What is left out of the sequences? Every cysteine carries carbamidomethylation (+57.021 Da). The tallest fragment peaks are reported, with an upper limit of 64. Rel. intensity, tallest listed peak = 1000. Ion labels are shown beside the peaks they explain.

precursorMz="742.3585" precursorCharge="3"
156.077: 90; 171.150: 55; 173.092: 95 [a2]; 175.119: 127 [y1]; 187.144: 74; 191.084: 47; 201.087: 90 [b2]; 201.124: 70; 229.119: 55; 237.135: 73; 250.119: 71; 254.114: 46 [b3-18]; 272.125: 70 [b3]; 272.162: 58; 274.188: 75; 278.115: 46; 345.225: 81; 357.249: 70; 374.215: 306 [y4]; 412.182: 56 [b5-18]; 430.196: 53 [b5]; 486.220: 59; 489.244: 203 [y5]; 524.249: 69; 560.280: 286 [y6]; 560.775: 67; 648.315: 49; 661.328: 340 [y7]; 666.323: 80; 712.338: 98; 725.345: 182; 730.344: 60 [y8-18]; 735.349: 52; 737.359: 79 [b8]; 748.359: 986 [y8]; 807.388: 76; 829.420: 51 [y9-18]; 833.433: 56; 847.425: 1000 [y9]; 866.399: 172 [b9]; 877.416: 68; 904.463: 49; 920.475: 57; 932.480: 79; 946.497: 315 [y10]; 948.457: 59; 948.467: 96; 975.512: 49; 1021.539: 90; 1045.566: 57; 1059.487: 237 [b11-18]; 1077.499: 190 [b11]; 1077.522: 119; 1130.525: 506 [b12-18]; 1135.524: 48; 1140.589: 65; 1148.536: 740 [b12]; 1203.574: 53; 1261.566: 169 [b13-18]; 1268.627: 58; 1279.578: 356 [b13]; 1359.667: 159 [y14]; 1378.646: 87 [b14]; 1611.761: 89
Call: EAAASGLHEPNAMVVSTADAAGR
Chance of being right: 0.99
Also possible: none close
Modifications: none
Mass error: -0.3 ppm
Share of listed intensity explained: 72%
Backbone bonds with an ion: 15 of 22
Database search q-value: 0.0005
Source protein: Pyridoxine/pyridoxamine 5'-phosphate oxidase (pdxH1, A0ABY3Z0I4)
Residues: 51-73
Organism: Streptomyces rimosus
Observed mass: 2224.054 Da

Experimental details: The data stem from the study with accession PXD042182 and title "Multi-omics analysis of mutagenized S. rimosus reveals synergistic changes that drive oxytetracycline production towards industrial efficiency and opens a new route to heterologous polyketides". Sample organism: Streptomyces rimosus subsp. rimosus. enzyme=trypsin. Analysis was carried out on Q Exactive HF. Where isotope peaks gave a fragment's charge, it was converted to its singly charged m/z.